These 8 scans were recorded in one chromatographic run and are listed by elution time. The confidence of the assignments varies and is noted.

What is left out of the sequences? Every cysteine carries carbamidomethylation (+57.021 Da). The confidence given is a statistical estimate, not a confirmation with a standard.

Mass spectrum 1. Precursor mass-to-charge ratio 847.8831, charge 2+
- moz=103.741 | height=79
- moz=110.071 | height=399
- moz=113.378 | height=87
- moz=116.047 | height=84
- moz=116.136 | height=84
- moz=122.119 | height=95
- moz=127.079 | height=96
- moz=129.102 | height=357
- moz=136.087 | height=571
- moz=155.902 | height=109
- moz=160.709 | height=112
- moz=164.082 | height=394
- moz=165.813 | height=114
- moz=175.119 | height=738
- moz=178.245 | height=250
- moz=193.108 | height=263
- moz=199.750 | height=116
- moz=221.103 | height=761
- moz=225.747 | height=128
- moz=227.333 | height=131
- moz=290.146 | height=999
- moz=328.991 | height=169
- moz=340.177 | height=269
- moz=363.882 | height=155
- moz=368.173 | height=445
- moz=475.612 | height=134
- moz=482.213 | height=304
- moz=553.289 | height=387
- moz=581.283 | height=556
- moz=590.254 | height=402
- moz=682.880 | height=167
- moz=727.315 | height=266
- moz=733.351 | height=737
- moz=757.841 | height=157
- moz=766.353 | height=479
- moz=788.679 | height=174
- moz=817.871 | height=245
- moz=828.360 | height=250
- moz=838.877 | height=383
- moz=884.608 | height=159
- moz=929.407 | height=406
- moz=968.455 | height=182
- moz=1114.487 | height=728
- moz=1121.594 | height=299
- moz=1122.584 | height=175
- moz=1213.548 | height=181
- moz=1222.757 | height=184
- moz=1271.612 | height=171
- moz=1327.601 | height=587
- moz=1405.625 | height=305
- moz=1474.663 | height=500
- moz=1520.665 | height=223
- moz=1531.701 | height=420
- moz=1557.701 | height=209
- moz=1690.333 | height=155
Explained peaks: 175.12: y1 +R; 290.15: y2 +D; 590.25: y5 +GQD; 727.32: y6 +H; 828.36: y7 +T; 929.41: y8 +T; 1114.49: y10 +GQ; 1213.55: y11 +V; 1327.60: y13 +GG; 1474.66: y14 +F; 1531.70: y15 +G; 164.08: b1 +(+26)-H; 221.10: b2 +G; 368.17: b3 +F; 482.21: b5 +GG; 581.28: b6 +V; 968.46: b10; 1405.63: b14; 1520.67: b15 +D; 757.84: y15-NH3++; 136.09: a1; 193.11: a2; 340.18: a3; 553.29: a6; 838.88: parent-H2O++; 110.07: immonium H
Peptide call: (+26)-HGFGGVGQTTHGQDDR (90%)
Cleavages seen: 11 of 15 | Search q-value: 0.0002 | Residues whose order the peaks leave open: G7-Q8, G12-D14

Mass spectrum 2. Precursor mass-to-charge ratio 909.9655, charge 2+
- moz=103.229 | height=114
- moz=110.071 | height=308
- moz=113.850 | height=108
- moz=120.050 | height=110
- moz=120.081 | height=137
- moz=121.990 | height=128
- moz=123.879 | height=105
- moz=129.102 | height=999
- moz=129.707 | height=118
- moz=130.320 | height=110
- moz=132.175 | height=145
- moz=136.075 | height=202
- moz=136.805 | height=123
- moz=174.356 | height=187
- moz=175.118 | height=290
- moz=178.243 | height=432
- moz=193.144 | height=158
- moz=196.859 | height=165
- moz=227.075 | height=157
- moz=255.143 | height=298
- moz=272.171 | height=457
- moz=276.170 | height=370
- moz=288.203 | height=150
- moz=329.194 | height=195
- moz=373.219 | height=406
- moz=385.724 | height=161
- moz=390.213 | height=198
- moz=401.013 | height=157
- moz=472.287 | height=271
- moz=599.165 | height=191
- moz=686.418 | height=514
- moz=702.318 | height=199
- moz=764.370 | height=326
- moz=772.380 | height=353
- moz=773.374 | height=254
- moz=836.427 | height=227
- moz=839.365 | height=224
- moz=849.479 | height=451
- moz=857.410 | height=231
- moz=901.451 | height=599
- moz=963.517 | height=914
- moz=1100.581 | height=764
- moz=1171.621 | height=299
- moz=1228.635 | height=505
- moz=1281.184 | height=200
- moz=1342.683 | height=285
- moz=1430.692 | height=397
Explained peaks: none
Peptide call: unidentified

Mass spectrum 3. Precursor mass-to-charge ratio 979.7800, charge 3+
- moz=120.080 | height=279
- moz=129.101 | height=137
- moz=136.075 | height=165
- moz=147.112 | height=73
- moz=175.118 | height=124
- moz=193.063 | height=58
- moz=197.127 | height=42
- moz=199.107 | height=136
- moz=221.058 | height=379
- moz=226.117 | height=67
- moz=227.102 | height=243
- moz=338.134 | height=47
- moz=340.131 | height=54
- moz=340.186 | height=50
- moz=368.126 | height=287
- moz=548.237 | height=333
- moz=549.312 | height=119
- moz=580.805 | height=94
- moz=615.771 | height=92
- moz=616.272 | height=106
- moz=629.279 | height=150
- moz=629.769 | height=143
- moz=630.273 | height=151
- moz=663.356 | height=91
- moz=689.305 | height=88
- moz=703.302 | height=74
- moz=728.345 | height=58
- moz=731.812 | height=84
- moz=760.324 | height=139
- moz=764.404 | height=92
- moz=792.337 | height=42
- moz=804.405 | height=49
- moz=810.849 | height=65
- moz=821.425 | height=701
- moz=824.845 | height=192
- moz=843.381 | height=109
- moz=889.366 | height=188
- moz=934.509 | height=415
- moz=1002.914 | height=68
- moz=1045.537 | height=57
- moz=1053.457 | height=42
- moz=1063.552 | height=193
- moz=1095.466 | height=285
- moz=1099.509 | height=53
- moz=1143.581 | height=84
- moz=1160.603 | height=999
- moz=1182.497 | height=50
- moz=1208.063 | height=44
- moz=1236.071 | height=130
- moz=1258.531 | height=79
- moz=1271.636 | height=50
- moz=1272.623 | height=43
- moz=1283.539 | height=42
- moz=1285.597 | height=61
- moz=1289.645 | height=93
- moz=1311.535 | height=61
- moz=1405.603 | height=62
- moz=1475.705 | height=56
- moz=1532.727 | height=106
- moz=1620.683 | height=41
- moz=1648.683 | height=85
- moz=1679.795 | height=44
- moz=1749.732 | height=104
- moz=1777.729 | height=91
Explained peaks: 175.12: y1 +R; 549.31: y5; 663.36: y6 +N; 764.40: y7 +T; 821.43: y8 +G; 934.51: y9 +I; 1063.55: y10 +E; 1160.60: y11 +P; 580.81: y11++; 1289.65: y12 +E; 1475.71: y14 +GE; 1532.73: y15 +G; 1679.80: y16 +F; 1236.07: y22++; 1285.60: y23++ +V; 221.06: b2 +M(diox)G; 368.13: b3 +F; 843.38: b7; 1095.47: b9 +HD; 548.24: b9++; 1258.53: b10 +Y; 629.77: b10++; 1405.60: b11 +F; 703.30: b11++; 731.81: b12++ +G; 760.32: b13++ +G; 1648.68: b14 +E; 824.85: b14++; 1777.73: b15 +E; 889.37: b15++; 804.41: y8-NH3; 1045.54: y10-H2O; 1143.58: y11-NH3; 1271.64: y12-H2O; 1272.62: y12-NH3; 193.06: a2; 340.13: a3; 1620.68: a14; 1749.73: a15; 199.11: EP-CO internal; 227.10: EP internal; 340.19: PEI internal; 120.08: immonium F; 136.08: immonium Y; 630.27: b10++ M+1
Peptide call: M(diox)GFVGYRHDYFGGEEPEIGTNGFGLR (80%)

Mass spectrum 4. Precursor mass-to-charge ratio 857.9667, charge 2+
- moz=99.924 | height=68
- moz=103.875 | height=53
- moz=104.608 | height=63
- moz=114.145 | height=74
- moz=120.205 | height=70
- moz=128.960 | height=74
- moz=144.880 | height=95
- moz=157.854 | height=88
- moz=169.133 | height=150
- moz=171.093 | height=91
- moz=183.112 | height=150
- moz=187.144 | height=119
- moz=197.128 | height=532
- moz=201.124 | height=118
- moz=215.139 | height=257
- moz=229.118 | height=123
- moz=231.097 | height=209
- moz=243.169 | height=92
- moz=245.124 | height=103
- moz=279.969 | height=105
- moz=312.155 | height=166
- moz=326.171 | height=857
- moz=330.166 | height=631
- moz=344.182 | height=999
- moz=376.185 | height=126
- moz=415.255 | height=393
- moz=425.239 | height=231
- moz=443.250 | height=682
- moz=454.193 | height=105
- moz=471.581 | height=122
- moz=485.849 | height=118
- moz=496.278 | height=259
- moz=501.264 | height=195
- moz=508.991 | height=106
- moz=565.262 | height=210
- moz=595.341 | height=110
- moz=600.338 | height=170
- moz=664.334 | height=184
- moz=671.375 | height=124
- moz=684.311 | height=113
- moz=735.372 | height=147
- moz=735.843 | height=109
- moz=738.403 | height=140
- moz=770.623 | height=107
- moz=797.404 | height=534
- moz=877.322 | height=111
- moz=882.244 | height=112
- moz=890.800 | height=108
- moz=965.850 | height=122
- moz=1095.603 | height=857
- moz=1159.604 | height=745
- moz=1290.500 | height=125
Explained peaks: 565.26: y4; 664.33: y5 +V; 735.37: y6 +A; 1159.60: y10; 215.14: b2 +IT; 344.18: b3 +E; 443.25: b4 +V; 501.26: y4-CH4SO; 600.34: y5-CH4SO; 671.38: y6-CH4SO; 1095.60: y10-CH4SO; 197.13: b2-H2O; 326.17: b3-H2O; 425.24: b4-H2O; 187.14: a2; 415.26: a4; 201.12: EV-CO internal; 229.12: EV internal; 231.10: TE internal; 312.16: PVD internal; 330.17: TEV internal; 496.28: PVDLA internal; 595.34: PVDLAV internal
Peptide call: ITEVIPVDLAVE(me)QM(ox)K (85%)
Elemental formula: C76H131N17O25S | Cleavages seen: 7 of 14 | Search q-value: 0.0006 | Residues whose order the peaks leave open: I1-T2, P6-L9, E12-K15

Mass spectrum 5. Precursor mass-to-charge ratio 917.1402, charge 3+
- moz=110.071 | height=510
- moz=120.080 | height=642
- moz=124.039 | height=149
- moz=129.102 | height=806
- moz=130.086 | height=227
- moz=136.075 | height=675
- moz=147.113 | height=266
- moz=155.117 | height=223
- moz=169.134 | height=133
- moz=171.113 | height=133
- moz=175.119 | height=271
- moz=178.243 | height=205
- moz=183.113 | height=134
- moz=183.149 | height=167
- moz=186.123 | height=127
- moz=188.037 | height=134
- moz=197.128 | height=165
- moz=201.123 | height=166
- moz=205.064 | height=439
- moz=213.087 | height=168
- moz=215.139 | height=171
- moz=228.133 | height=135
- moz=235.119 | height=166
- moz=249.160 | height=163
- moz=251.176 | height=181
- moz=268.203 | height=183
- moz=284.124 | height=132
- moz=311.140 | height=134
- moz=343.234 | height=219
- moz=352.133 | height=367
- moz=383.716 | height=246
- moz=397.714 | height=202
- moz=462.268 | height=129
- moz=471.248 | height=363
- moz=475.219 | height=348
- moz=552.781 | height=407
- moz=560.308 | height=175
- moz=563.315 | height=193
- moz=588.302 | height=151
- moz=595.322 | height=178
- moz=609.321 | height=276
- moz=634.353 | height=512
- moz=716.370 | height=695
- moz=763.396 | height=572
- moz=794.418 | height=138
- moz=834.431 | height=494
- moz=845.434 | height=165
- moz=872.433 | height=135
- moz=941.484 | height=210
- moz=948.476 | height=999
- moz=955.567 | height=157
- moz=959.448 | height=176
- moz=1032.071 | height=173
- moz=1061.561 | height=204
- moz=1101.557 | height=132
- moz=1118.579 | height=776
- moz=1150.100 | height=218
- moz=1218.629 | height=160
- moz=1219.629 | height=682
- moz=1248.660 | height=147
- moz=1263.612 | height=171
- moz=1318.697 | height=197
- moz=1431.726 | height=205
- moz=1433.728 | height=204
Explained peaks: 175.12: y1 +R; 462.27: y4 +SSL; 563.32: y5 +T; 634.35: y6 +A; 763.40: y7 +E; 834.43: y8 +A; 948.48: y9 +N; 1061.56: y10 +L; 1118.58: y11 +G; 1219.63: y12 +T; 1318.70: y13 +V; 1433.73: y14 +D; 268.20: b2 +(+26)-LK; 560.31: b4 +EY; 794.42: b6 +PH; 397.71: b6++; 941.48: b7 +F; 471.25: b7++; 552.78: b8++ +Y; 609.32: b9++ +L; 1431.73: b11 +VD; 716.37: b11++; 1101.56: y11-NH3; 251.18: b2-NH3; 171.11: GL internal; 183.11: VT-H2O internal; 201.12: VT internal; 228.13: LN internal; 235.12: PH internal; 311.14: FY internal; 110.07: immonium H; 120.08: immonium F; 136.08: immonium Y
Peptide call: (+26)-LKEYPHFYLVDVTGLNAEATSSLR (85%)
Cleavages seen: 18 of 23 | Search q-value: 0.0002 | Residues whose order the peaks leave open: L1-K2, E3-Y4, P5-H6, S21-L23

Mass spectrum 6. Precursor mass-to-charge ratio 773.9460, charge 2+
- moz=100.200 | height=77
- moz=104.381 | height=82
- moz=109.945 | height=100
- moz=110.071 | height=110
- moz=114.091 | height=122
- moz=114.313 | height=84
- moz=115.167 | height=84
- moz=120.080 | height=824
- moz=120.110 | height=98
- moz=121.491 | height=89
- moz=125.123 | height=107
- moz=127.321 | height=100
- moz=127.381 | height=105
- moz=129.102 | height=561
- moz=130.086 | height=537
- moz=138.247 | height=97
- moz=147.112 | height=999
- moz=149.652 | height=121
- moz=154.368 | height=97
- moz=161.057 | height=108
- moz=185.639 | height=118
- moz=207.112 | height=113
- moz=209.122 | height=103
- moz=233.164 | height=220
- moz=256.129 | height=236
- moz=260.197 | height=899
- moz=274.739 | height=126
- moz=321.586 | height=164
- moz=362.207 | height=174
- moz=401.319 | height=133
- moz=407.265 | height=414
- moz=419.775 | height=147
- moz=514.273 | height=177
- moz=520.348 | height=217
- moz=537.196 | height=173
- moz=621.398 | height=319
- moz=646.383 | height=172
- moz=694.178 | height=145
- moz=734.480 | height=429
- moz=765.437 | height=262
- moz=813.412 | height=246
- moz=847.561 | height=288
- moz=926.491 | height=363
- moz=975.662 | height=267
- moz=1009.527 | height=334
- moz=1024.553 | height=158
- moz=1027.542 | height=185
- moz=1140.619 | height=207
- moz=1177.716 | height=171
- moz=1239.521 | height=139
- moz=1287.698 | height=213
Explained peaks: 147.11: y1 +K; 260.20: y2 +I; 407.27: y3 +F; 520.35: y4 +L; 621.40: y5 +T; 734.48: y6 +I; 847.56: y7 +I; 975.66: y8 +K; 1177.72: y10 +SD; 646.38: y11++ +N; 256.13: b2 +(fo)-IN; 813.41: b7; 926.49: b8 +I; 1027.54: b9 +T; 514.27: b9++; 1140.62: b10 +L; 1287.70: b11 +F; 129.10: y1-H2O; 130.09: y1-NH3; 1009.53: b9-H2O; 114.09: a1; 765.44: parent-NH3++; 362.21: TLF internal; 120.08: immonium F
Peptide call: (fo)-INNSDKIITLFIK (80%)

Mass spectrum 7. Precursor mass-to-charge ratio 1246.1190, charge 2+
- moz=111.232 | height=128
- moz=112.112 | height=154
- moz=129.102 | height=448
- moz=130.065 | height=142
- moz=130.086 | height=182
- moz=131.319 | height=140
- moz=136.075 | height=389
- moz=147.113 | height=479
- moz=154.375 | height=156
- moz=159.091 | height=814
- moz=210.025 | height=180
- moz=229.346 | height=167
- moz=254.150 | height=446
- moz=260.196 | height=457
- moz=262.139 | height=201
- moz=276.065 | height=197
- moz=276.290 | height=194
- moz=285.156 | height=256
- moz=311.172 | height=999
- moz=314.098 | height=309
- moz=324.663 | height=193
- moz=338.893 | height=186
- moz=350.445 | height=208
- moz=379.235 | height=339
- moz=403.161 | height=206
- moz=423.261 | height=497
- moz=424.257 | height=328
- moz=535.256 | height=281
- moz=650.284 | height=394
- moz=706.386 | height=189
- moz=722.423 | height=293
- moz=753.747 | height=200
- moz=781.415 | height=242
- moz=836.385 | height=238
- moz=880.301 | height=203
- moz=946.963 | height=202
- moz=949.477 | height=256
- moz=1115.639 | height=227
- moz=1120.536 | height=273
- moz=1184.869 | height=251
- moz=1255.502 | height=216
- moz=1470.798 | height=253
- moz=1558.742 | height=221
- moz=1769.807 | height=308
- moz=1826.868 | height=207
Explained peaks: 147.11: y1 +K; 260.20: y2 +L; 423.26: y3 +Y; 722.42: y5 +WL; 254.15: b2 +(+26)-LN; 311.17: b3 +G; 424.26: b4 +I; 781.42: b7 +NKD; 1769.81: b15; 129.10: y1-H2O; 130.09: y1-NH3; 112.11: a1; 285.16: NGI internal; 403.16: TDW internal; 136.08: immonium Y; 159.09: immonium W
Peptide call: (+26)-LNGINKDYNFFNSTDWLYLK (35%)

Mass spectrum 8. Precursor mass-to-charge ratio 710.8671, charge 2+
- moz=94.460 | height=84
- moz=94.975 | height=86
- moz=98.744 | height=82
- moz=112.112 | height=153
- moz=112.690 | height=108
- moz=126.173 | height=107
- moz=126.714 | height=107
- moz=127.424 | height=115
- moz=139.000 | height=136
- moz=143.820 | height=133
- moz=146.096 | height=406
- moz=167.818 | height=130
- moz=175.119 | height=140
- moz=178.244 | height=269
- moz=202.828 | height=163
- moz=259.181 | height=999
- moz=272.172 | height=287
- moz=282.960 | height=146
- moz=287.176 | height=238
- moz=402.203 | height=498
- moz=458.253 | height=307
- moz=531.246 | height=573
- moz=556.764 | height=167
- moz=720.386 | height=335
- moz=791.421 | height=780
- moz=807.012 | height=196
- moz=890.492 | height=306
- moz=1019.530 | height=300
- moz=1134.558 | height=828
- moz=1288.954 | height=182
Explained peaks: 175.12: y1 +R; 272.17: y2 +P; 458.25: y3 +W; 720.39: y5 +YV; 791.42: y6 +A; 890.49: y7 +V; 1019.53: y8 +E; 1134.56: y9 +D; 287.18: b2 +(+26)-LF; 402.20: b3 +D; 531.25: b4 +E; 112.11: a1; 259.18: a2
Peptide call: (+26)-LFDEVAYVWPR (85%)
Cleavages seen: 8 of 10 | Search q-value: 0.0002 | Residues whose order the peaks leave open: L1-F2, Y7-V8

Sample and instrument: Source organism: Prevotella intermedia ATCC 25611 = DSM 20706. Experimental condition: strain: ATCC 25611; medium: brain-heart infusion and tryptic soy broth with hemin, vitamin K and cysteine; time: 24 h growth. Digestion was done with trypsin. Which instrument? Orbitrap Fusion Lumos.